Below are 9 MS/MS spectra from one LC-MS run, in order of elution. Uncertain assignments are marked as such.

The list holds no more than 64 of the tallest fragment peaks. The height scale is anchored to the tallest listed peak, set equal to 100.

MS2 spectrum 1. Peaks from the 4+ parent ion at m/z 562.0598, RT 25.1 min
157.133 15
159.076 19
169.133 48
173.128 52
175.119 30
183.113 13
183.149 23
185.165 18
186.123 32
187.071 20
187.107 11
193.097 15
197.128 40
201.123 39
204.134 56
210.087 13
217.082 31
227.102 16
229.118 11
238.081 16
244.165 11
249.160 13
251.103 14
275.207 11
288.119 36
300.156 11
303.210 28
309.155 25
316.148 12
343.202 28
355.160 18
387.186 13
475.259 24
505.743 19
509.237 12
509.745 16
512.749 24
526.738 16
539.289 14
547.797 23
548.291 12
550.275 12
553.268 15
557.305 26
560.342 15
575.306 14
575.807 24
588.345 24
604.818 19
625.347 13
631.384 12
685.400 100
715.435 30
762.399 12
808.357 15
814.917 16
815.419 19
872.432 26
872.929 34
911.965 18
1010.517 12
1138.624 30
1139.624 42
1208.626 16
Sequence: IPVISNVDAKPH[Carbamidomethyl]SDPETIKK
Est. probability: 25%
Lower-ranked matches: IPVISNVDAKPHSD[Carbamidomethyl]PETIKK (15%)
Precursor neutral mass: 2244.210 Da
Ions assigned, taking the likeliest candidate: 715.435 = y6, 183.149 = a2, 604.818 = y10^2+, 911.965 = y16^2+, 1208.626 = y10, 275.207 = y2

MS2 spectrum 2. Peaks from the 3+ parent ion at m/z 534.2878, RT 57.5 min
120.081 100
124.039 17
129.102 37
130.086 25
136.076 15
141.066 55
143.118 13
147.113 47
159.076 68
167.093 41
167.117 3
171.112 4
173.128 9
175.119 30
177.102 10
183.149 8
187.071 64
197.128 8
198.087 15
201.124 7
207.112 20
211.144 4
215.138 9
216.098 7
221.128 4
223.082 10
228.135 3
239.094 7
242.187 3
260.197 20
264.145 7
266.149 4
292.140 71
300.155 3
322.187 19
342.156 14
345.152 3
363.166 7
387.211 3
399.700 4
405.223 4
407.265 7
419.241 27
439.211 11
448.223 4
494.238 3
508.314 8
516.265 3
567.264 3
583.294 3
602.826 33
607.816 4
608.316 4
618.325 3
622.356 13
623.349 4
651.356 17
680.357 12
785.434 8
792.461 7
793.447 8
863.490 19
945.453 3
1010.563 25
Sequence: GELPH[Carbamidomethyl]FAGINTFLK
Est. probability: 90%
Mods: carbamidomethylation on H5
Error: +0.4 ppm
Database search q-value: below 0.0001
Precursor neutral mass: 1599.842 Da
Residues the ladder does not order: G1-E2, G8-I9
Ions assigned: 120.081 = immonium F, 292.140 = int. PH[Carbamidomethyl], 159.076 = a2, 187.071 = b2, 147.113 = y1, 129.102 = y1-H2O, 602.826 = y10^2+, 1010.563 = y9, 130.086 = y1-NH3, 260.197 = y2, 863.490 = y8, 651.356 = y11^2+, 198.087 = int. NT-H2O, 342.156 = int. H[Carbamidomethyl]F, 622.356 = y5, 143.118 = int. GI-CO, 439.211 = int. PH[Carbamidomethyl]F, 183.149 = int. LP-CO, 508.314 = y4, 216.098 = int. NT, 264.145 = int. PH[Carbamidomethyl]-CO, 792.461 = y7, 407.265 = y3, 363.166 = int. NTF, 405.223 = int. LPH[Carbamidomethyl], 211.144 = int. LP, 171.112 = int. GI, 242.187 = y2-H2O, 567.264 = int. PH[Carbamidomethyl]FAG, 228.135 = int. IN, 300.155 = b3

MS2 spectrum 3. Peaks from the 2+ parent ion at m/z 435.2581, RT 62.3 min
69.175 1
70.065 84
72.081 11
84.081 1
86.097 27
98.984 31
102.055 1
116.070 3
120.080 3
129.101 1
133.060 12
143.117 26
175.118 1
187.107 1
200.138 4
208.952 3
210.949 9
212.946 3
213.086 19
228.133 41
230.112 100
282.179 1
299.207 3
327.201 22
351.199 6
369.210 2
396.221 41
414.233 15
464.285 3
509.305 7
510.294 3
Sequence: [Carbamidomethyl]-LGVSLIPN
Est. probability: 75%
Precursor neutral mass: 868.502 Da
Ions assigned: 230.112 = y2, 70.065 = immonium P, 228.133 = b2, 396.221 = b4-H2O, 86.097 = immonium L/I, 143.117 = a1, 327.201 = b3, 213.086 = y2-NH3, 414.233 = b4, 133.060 = y1, 72.081 = immonium V, 509.305 = b5-H2O, 200.138 = a2, 299.207 = a3, 187.107 = int. VS

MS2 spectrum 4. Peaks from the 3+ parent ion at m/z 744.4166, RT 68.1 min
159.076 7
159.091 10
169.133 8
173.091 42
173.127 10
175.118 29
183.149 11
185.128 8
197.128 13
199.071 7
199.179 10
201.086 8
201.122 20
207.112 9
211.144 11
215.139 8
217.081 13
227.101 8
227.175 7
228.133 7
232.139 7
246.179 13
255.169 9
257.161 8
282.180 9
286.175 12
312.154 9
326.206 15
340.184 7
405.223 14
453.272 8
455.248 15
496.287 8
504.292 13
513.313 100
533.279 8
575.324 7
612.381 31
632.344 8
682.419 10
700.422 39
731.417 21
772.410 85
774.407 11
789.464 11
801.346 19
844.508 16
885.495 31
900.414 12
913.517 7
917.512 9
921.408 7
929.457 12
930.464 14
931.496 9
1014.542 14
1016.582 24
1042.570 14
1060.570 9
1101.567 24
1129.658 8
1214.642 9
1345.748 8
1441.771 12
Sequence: TAIPVAHVAGVLSEIC[Carbamidomethyl]VPLAGR with an M+1 precursor
Est. probability: 99%
Mods: carbamidomethylation on C16
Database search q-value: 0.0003
Precursor neutral mass: 2230.228 Da (M+1 peak)
Residues the ladder does not order: T1-A2, P4-V8, A9-G10, P18-A20
Ions assigned: 513.313 = y5, 772.410 = y7, 173.091 = b2, 885.495 = y8, 612.381 = y6, 175.118 = y1, 1016.582 = b11, 1101.567 = y10, 201.122 = int. LS, 405.223 = int. PVAH, 1014.542 = y9, 217.081 = int. SE, 504.292 = int. PVAHV, 197.128 = int. PV, 286.175 = b3, 1441.771 = y14, 211.144 = int. IP, 183.149 = int. IP-CO, 789.464 = b8, 173.127 = int. LS-CO, 1214.642 = y11, 282.180 = int. AIP, 917.512 = b10, 185.128 = int. AI, 1345.748 = b14, 257.161 = y5^2+, 496.287 = y5-NH3, 169.133 = int. PV-CO, 1129.658 = b12, 575.324 = int. PVAHVA, 228.133 = int. VAG, 199.071 = int. SE-H2O, 232.139 = y2

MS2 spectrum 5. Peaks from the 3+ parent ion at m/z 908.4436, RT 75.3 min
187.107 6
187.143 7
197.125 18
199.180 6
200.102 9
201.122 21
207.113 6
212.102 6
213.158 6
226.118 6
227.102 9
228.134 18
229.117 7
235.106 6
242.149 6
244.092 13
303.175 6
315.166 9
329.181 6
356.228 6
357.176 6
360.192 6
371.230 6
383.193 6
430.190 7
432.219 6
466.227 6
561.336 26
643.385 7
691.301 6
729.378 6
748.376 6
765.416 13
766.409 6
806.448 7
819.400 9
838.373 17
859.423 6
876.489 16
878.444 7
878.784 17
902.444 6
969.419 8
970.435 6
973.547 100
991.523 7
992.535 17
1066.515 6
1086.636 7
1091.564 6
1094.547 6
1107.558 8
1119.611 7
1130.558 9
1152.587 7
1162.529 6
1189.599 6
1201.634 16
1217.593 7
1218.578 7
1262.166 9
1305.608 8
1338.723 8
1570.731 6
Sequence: YKQNAYSALLPVYIEMFGSDEGAR with an M+1 precursor
Est. probability: 80%
Precursor neutral mass: 2722.309 Da (M+1 peak)
Ions assigned: 838.373 = y8, 969.419 = y9, 1152.587 = b10, 902.444 = parent-NH3^3+, 303.175 = y3, 691.301 = y7, 432.219 = y4, 1570.731 = y14

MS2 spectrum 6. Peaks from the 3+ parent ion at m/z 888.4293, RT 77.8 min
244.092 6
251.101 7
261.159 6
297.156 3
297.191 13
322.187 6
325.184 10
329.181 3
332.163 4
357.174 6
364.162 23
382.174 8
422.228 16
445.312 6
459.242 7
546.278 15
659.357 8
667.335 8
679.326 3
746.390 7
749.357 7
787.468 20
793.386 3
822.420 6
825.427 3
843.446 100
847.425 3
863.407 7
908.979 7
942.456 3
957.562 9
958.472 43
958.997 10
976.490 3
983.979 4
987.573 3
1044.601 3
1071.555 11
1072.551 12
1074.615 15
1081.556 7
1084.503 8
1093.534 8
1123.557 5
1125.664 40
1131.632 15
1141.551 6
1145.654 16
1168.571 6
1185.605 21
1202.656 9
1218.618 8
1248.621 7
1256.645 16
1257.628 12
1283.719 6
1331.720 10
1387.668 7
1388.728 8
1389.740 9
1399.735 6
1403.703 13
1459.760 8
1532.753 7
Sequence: FSFLSNYAAEEFANIDPSLSHFR with an M+1 precursor
Est. probability: 99%
Mods: none
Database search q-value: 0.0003
Precursor neutral mass: 2662.266 Da (M+1 peak)
Residues the ladder does not order: F1-F3, S5-N6, Y7-E10, F22-R23
Ions assigned: 843.446 = y7, 958.472 = y8, 364.162 = b3-H2O, 1185.605 = y10, 422.228 = y7^2+, 1256.645 = y11, 546.278 = y4, 1403.703 = y12, 1072.551 = y9 13C, 1071.555 = y9, 382.174 = b3, 1084.503 = y19^2+, 659.357 = y5, 1532.753 = y13, 746.390 = y6, 459.242 = y3, 261.159 = int. FL, 322.187 = y2, 1168.571 = y10-NH3, 983.979 = y17^2+, 825.427 = y7-H2O

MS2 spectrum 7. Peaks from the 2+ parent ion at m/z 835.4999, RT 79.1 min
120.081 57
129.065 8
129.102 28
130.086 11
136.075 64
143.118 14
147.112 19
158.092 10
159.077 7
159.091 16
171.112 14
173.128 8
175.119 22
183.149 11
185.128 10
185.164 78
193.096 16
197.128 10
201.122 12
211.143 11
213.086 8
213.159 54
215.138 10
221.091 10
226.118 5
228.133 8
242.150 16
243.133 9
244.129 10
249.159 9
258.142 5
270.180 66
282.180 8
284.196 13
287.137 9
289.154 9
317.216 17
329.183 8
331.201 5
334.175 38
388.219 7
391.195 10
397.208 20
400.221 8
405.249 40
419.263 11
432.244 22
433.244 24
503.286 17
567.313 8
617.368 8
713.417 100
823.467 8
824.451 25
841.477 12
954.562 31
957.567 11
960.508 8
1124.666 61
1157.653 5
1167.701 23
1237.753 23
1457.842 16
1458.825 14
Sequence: VIGYIGLLQPLADGLK
Est. probability: 99%
Mods: none
Error: +2.3 ppm
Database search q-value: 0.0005
Precursor neutral mass: 1668.985 Da
Residues the ladder does not order: V1-I2, G6-L7, P10-L11, G14-L15
Ions assigned: 713.417 = y7, 185.164 = a2, 270.180 = b3, 136.075 = immonium Y, 1124.666 = y11, 213.159 = b2, 405.249 = a4, 334.175 = int. IGY, 954.562 = y9, 129.102 = y1-H2O, 824.451 = y8-NH3, 433.244 = b4, 1167.701 = b11, 1237.753 = y12, 432.244 = y4, 397.208 = int. PLAD, 147.112 = y1, 503.286 = y5, 317.216 = y3, 193.096 = int. GY-CO, 242.150 = int. LQ, 1457.842 = y14, 143.118 = int. IG-CO, 171.112 = int. IG, 284.196 = int. IGL, 841.477 = y8, 183.149 = int. PL-CO, 130.086 = y1-NH3, 957.567 = b9, 211.143 = int. PL, 391.195 = int. GYIG, 185.128 = int. LA, 221.091 = int. GY, 823.467 = y8-H2O, 567.313 = int. PLADGL, 282.180 = int. PLA, 226.118 = int. QP

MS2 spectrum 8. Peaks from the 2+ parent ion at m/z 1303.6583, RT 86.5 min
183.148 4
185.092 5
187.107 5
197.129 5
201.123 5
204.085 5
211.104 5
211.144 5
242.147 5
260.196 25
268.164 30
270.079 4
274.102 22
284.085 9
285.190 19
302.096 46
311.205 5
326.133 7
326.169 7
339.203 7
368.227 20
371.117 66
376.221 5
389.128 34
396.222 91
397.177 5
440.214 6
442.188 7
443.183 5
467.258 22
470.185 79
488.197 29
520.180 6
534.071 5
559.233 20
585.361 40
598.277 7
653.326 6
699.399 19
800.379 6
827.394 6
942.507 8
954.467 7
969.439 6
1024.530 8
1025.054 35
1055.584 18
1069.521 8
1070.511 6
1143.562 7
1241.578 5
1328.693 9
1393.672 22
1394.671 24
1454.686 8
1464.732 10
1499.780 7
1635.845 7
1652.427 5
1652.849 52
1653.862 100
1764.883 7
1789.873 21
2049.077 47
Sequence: [Carbamidomethyl]-DESVAPGLQPGGLTGDLGWNPLDIK
Est. probability: 25%
Lower-ranked matches: DE[Carbamidomethyl]SVAPGLQPGGLTGDLGWNPLDIK (5%); D[Carbamidomethyl]ESVAPGLQPGGLTGDLGWNPLDIK (5%)
Precursor neutral mass: 2605.302 Da
Ions assigned, taking the likeliest candidate: 1653.862 = y16 13C, 396.222 = int. PGLQ, 470.185 = b4-H2O, 371.117 = b3-H2O, 1652.849 = y16, 302.096 = b2, 585.361 = y5, 389.128 = b3, 268.164 = int. VAP, 488.197 = b4, 260.196 = y2, 274.102 = a2, 559.233 = b5, 699.399 = y6, 1055.584 = y9, 284.085 = b2-H2O, 1328.693 = y12, 1024.530 = y20^2+, 942.507 = y8, 954.467 = b9, 1635.845 = y16-NH3, 326.169 = int. PLD, 339.203 = int. LQP, 440.214 = int. NPLD, 211.144 = int. PL, 187.107 = int. SV, 242.147 = int. LQ, 183.148 = int. PL-CO

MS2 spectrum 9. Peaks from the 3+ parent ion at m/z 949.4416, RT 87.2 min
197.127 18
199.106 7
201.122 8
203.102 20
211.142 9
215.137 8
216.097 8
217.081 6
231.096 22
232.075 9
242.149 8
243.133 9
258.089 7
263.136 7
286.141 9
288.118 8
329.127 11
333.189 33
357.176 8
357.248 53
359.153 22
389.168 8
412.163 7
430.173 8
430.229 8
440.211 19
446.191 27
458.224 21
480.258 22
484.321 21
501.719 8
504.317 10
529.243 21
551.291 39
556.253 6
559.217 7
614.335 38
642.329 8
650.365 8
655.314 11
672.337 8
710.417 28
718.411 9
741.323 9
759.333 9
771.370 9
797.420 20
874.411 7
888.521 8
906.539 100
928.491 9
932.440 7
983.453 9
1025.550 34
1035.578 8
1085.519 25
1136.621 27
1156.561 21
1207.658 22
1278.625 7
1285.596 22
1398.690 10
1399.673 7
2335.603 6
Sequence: TEPC[Carbamidomethyl]ATVLEC[Carbamidomethyl]ASQLEAC[Carbamidomethyl]QFVAFWK with an M+1 precursor
Est. probability: 99%
Mods: carbamidomethylation on C4, carbamidomethylation on C10 and carbamidomethylation on C17
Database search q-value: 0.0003
Precursor neutral mass: 2845.303 Da (M+1 peak)
Residues the ladder does not order: T1-E2, P3-A5, T6-V7, L8-Q13, C17-Q18, W23-K24
Ions assigned: 551.291 = y4, 333.189 = y2, 1085.519 = y8, 1285.596 = y10, 480.258 = y3, 231.096 = b2, 529.243 = int. PC[Carbamidomethyl]ATV, 1156.561 = y9, 458.224 = int. SQLE, 797.420 = y6, 203.102 = a2, 329.127 = int. PC[Carbamidomethyl]A, 1398.690 = y11, 759.333 = b7, 741.323 = b7-H2O, 983.453 = b9-H2O, 650.365 = y5, 642.329 = int. PC[Carbamidomethyl]ATVL, 430.173 = int. PC[Carbamidomethyl]AT, 559.217 = b5

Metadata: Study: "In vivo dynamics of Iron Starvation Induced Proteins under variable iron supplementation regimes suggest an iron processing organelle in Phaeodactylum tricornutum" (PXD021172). The material is from Phaeodactylum tricornutum. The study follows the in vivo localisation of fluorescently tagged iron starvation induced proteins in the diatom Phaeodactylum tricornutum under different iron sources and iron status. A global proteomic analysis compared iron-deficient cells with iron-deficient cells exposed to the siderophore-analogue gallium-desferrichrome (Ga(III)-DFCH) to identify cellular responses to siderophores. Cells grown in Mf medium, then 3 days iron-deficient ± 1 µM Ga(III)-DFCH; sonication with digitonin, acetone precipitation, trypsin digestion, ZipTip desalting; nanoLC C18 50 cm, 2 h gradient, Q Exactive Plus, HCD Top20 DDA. Conditions of this sample: material: cells. Protease used: trypsin. Spectra from Q Exactive Plus.